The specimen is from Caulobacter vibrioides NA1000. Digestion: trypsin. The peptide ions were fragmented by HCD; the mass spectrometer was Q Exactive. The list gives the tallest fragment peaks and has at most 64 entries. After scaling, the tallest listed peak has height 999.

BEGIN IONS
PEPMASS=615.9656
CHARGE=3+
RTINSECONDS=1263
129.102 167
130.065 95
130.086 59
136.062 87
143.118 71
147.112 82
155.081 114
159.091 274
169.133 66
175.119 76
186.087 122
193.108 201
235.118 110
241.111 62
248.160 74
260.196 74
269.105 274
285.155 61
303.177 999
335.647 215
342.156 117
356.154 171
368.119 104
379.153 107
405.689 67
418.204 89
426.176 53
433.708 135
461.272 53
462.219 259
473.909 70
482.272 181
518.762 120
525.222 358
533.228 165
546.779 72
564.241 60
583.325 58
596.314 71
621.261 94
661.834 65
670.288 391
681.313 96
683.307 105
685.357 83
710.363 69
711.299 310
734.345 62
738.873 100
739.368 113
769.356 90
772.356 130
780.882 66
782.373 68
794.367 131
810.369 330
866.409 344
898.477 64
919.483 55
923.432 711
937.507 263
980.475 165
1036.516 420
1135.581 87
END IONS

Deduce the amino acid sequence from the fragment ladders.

Precursor (3+) at m/z 615.9656: neutral mass 1844.875 Da.

y ions: C-terminus first, starting mass water plus a proton (19.018):
y1 175.119: +156.101 = R
y2 303.177: +128.058 = Q
y3 418.204: +115.027 = D
y4 533.228: +115.024 = D
y5 670.288: +137.060 = H
y6 769.356: +99.068 = V
y7 866.409: +97.053 = P
y8 923.432: +57.023 = G
y9 1036.516: +113.084 = L/I
y10 1135.581: +99.065 = V
Difference between MH+ and the last y ion: 710.30 = a stretch that the mass alone does not identify

Starting from a proton (1.007), the b series reads from the N-terminus:
b2 269.105: +268.098 = tentatively H + M, order unknown
b4 525.222: +256.117 = possibly Q + Q
b5 711.299: +186.077 = W
b6 810.369: +99.070 = V
b8 980.475: +170.106 = tentatively A + V, or G + L/I, order unknown

That gives [268.098][256.117]WVLGPVHDDQR; these steps do not settle the rest. Read L as L or I.

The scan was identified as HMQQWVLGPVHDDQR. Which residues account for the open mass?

HM weighs 268.099, for the gap of 268.098.
QQ weighs 256.117, for the gap of 256.117.
The peptide's calculated mass is 1844.874 Da.

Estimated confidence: 0.99
Fragment matches:
mz,ion
175.119,y1
303.177,y2
418.204,y3
533.228,y4
670.288,y5
335.647,y5++
769.356,y6
866.409,y7
433.708,y7++
923.432,y8
462.219,y8++
1036.516,y9
518.762,y9++
1135.581,y10
269.105,b2
525.222,b4
711.299,b5
356.154,b5++
810.369,b6
405.689,b6++
980.475,b8
772.356,b13++
780.882,y13-NH3++
379.153,b3-H2O
241.111,a2
683.307,a5
782.373,a6
155.081,internal-GP
368.119,internal-HDD
564.241,internal-PVHDD
159.091,imm(W)